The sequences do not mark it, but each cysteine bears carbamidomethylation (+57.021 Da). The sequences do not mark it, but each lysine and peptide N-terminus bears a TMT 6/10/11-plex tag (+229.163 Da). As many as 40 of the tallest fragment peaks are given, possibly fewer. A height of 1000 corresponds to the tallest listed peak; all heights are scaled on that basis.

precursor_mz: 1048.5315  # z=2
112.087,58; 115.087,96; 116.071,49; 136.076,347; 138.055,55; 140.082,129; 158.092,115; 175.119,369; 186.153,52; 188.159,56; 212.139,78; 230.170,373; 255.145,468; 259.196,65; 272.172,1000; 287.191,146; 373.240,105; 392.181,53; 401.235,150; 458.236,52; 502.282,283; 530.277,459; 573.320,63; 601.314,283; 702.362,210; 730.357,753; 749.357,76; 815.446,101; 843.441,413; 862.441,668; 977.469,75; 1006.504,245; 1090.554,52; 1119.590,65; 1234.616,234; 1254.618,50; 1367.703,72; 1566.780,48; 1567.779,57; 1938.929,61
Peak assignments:
ion	m/z
y1	175.12
y2	272.17
y4	458.24
y7	749.36
y8	862.44
y9	977.47
y10	1090.55
y14	1566.78
b1	287.19
b2	401.24
b3	530.28
b4	601.31
b5	730.36
b6	843.44
b7	1006.50
b8	1119.59
b9	1234.62
y1-17	158.09
y2-17	255.15
a1	259.20
a2	373.24
a3	502.28
a4	573.32
a5	702.36
a6	815.45
int YID	392.18
imm R-17	112.09
imm Y	136.08
tag ion	230.17
y14 iso1	1567.78
Likeliest peptide: GNEAELYIDIGAYGEPR - confident, 99%
Modifications: only the fixed ones | Calculated mass: 2095.0425 Da | Precursor mass error: +2.8 ppm | Intensity explained: 91% | Cleavages seen: 13 of 16 | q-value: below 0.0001 | From protein: Delta(24)-sterol reductase (DHCR24, Q15392) | Organism: Homo sapiens | Order not shown by the fragments: G11-Y13, G14-E15

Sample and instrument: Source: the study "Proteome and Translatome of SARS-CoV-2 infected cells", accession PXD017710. Source organism: Homo sapiens. Sample conditions: run type: fraction series; material: cells; fraction: 2. The proteins were cleaved with trypsin. Instrument: Q Exactive HF (fragmentation by HCD).